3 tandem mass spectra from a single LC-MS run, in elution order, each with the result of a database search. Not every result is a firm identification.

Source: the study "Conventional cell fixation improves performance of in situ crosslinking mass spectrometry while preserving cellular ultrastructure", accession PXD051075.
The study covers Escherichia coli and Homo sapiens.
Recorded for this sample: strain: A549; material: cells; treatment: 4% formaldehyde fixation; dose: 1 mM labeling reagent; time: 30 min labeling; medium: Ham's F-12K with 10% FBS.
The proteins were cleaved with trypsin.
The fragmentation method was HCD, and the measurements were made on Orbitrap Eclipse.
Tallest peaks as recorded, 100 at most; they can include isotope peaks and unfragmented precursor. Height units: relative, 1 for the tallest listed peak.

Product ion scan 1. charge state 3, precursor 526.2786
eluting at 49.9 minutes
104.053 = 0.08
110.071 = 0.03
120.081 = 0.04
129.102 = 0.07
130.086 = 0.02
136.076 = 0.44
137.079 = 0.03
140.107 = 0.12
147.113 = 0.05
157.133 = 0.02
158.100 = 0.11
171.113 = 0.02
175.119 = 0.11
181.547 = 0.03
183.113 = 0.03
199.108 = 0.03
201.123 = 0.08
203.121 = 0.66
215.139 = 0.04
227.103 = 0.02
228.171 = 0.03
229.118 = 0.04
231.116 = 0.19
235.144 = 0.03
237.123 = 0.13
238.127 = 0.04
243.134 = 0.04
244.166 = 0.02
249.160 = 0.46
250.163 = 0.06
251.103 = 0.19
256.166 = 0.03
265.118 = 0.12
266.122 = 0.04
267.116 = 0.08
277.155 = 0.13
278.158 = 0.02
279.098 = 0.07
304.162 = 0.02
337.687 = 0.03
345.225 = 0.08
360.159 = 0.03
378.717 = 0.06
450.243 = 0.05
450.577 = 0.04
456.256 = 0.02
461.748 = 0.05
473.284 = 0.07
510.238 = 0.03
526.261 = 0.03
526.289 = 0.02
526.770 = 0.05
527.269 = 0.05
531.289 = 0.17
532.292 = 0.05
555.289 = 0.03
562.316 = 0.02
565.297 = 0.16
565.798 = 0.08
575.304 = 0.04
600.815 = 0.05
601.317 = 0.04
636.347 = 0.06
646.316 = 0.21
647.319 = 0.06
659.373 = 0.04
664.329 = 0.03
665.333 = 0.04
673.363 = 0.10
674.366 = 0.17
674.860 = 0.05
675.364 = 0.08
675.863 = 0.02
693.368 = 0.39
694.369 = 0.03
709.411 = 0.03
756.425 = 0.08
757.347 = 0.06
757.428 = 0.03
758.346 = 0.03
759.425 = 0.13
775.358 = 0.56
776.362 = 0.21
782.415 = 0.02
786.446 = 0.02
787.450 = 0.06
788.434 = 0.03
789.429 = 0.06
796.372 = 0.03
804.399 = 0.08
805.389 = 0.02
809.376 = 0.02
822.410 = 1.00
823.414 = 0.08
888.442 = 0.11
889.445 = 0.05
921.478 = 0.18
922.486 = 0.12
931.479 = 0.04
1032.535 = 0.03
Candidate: EVPEYLHHVNK(prop)R, 35%; alternatively something unlisted, 65%
Fragment matches: y1 +R at 175.119, y3 +NK(prop) at 473.284, y5 +HV at 709.411, y10^3+ at 450.243, b2 +EV at 229.118, y3-NH3 at 456.256, a2 at 201.123, H immonium at 110.071, Y immonium at 136.076, Y immonium M+1 at 137.079, y10^3+ M+1 at 450.577

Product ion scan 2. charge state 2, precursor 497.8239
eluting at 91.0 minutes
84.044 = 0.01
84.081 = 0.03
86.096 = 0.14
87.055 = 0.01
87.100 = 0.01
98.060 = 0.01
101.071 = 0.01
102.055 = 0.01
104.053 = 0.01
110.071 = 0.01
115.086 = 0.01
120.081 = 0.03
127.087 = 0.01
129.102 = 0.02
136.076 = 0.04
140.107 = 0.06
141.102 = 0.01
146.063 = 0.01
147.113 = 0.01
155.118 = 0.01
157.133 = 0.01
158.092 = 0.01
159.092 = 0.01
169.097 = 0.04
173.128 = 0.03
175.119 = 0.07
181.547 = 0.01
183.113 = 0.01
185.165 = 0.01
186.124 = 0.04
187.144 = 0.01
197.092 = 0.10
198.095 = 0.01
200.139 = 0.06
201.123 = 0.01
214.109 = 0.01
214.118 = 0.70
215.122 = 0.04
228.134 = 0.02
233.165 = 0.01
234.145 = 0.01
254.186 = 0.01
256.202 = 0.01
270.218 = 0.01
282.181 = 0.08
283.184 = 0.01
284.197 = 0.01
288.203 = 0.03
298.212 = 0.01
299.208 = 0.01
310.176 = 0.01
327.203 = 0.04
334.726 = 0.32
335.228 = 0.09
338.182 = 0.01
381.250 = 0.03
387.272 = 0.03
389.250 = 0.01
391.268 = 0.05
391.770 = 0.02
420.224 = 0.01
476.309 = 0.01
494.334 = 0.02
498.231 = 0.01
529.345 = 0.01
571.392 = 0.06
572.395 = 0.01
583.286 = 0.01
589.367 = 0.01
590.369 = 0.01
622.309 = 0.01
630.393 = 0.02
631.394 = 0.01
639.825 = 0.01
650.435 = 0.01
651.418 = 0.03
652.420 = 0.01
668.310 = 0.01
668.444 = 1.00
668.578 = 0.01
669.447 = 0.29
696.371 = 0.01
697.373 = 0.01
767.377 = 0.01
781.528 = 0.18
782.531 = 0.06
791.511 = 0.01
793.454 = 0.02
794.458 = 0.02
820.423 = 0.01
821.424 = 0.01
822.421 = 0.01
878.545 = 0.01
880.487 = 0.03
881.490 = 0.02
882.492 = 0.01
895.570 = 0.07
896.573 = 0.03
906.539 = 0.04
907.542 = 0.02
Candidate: VNIPK(prop)VLR, 90%
Fragment matches: y1 +R at 175.119, y2 +L at 288.203, y3 +V at 387.272, y4 +K(prop) at 571.392, y5 +P at 668.444, y5^2+ at 334.726, y6 +I at 781.528, y6^2+ at 391.268, y7 +N at 895.570, b2 +VN at 214.118, b3 +I at 327.203, y1-NH3 at 158.092, y5-NH3 at 651.418, y7-NH3 at 878.545, b2-NH3 at 197.092, b3-NH3 at 310.176, b5-H2O at 590.369, a2 at 186.124, a3 at 299.208, NI-CO internal at 200.139, NI internal at 228.134, PK(prop)-CO internal at 254.186, K(prop)V-CO internal at 256.202, PK(prop) internal at 282.181, K(prop)V internal at 284.197, PK(prop)V internal at 381.250, IPK(prop)V internal at 494.334, L/I immonium at 86.096, N immonium at 87.055, L/I immonium M+1 at 87.100, b2-NH3 M+1 at 198.095, b2 M+1 at 215.122, PK(prop) internal M+1 at 283.184, y5^2+ M+1 at 335.228, y6^2+ M+1 at 391.770, y4 M+1 at 572.395, y5-NH3 M+1 at 652.420, y5 M+1 at 669.447, y6 M+1 at 782.531, y7 M+1 at 896.573

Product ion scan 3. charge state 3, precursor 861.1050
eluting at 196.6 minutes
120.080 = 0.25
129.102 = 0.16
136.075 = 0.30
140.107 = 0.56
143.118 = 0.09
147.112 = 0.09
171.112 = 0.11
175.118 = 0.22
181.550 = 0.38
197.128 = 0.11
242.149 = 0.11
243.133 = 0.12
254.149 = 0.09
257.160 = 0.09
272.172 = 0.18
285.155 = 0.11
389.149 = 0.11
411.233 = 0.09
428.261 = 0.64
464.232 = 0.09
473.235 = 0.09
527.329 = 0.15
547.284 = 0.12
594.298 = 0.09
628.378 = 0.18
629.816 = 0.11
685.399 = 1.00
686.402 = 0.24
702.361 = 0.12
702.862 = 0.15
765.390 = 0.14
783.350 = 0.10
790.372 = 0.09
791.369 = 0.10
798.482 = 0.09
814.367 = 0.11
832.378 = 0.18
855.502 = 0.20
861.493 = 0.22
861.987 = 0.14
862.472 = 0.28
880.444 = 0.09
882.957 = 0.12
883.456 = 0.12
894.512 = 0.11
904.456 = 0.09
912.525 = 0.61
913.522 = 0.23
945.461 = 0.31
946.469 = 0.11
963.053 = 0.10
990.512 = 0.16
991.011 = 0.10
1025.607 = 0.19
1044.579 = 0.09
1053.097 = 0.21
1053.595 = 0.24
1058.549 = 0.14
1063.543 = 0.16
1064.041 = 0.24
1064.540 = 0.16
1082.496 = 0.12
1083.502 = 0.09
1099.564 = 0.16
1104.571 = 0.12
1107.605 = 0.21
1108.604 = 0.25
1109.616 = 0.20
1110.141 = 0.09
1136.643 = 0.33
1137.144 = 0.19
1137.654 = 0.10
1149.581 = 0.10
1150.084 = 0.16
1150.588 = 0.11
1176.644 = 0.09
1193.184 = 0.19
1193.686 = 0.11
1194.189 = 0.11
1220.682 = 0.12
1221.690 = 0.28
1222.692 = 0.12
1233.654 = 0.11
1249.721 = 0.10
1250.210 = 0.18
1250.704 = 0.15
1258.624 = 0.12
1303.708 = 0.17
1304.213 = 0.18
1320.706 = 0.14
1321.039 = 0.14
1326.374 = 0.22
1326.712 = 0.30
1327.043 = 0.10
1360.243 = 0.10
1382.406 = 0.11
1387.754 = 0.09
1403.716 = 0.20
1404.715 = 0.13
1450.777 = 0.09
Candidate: DK(cam)GLSPPNLSASVQEELGHQYVR, 25%; alternatively something unlisted, 75%
Fragment matches: y1 +R at 175.118, y5 at 702.361, y10 at 1258.624, y10^2+ at 629.816, y22^2+ at 1233.654, y2-NH3 at 257.160, b20-H2O^2+ at 1064.041, Y immonium at 136.075, b20-H2O^2+ M+1 at 1064.540